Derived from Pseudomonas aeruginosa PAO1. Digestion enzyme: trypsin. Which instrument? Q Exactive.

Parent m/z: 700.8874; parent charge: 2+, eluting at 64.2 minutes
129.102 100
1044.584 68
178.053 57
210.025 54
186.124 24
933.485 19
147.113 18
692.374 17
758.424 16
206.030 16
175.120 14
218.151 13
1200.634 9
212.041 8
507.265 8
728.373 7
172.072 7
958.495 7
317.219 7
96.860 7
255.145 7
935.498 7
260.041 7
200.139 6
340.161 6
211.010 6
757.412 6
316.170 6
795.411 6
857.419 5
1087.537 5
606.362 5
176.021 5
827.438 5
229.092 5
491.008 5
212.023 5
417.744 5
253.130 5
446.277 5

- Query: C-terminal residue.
  Residue: lysine (K).

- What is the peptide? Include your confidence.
  NGGKPAQAAFAAVAK
Reliability: 99%

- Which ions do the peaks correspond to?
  {"129.102": "y1-H2O", "1044.584": "y11", "147.113": "y1", "692.374": "p-NH3²⁺", "218.151": "y2", "507.265": "b11²⁺", "172.072": "b2", "317.219": "y3", "200.139": "y2-H2O", "340.161": "b4-NH3", "795.411": "b9", "606.362": "y6", "229.092": "b3"}

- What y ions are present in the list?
  y1, y2, y3, y6 and y11.